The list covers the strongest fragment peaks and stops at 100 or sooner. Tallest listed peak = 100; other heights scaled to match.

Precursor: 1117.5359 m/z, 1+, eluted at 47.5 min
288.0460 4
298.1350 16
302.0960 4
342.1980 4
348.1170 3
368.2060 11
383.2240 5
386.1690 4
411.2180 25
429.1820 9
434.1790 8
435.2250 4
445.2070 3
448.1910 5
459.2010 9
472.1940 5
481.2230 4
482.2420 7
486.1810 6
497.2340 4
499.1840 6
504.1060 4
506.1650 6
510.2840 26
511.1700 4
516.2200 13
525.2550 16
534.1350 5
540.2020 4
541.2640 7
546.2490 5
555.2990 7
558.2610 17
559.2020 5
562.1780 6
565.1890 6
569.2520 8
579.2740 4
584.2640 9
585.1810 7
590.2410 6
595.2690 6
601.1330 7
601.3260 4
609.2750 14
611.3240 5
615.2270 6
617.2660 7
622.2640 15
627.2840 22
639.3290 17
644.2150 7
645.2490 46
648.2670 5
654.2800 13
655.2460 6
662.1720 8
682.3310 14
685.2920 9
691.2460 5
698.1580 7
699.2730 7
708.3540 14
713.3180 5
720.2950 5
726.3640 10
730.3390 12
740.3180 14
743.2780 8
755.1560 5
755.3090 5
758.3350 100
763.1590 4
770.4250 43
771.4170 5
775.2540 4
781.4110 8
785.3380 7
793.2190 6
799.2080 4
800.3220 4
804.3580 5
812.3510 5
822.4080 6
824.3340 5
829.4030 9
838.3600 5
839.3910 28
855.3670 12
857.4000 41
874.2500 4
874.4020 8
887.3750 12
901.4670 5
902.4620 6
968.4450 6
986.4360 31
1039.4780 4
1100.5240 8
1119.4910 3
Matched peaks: 298.1350: PAE internal; 342.1980: y3-H2O+; 348.1170: b3+; 411.2180: PAEI internal; 429.1820: EMPA internal; 510.2840: PAEIV internal; 639.3290: PAEIVE internal; 645.2490: b6+; 730.3390: a7+; 740.3180: b7-H2O+; 758.3350: b7+; 770.4250: y7+; 771.4170: y7+ isotope; 829.4030: a8+; 839.3910: b8-H2O+; 857.4000: b8+; 901.4670: y8+; 968.4450: b9-H2O+; 986.4360: b9+; 1100.5240: prec-NH3+
Top hit: SEMPAEIVEL (secure, 99%)
PTMs: none | Calculated mass: 1116.5373 Da | Error: -7.7 ppm | Intensity explained: 45% | Backbone bonds with an ion: 6 of 9 | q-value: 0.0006 | Organism: Homo sapiens | Observed mass: 1116.529 Da | Order not fixed by the main ion series: S1-E2, P4-E6
Probably co-isolated: SEIEYYAML/1 at m/z 1118.50, with 459.2010: b4+; 497.2340: y4+; 622.2640: b5+; 785.3380: b6+

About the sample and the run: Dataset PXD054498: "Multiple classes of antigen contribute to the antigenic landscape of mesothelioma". Organism of origin: Homo sapiens. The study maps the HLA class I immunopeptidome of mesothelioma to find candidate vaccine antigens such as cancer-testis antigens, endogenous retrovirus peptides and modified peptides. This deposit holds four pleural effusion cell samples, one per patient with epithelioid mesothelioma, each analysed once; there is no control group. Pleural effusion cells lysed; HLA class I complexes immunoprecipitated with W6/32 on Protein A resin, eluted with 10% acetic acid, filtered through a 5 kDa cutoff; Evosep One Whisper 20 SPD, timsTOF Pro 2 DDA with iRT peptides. Conditions of this sample: material: pleural effusion cells; clinical group: epithelioid malignant pleural mesothelioma; extract: HLA class I peptides (W6/32 immunoprecipitation). Protease: none. Note that the instrument was Bruker Daltonics timsTOF series.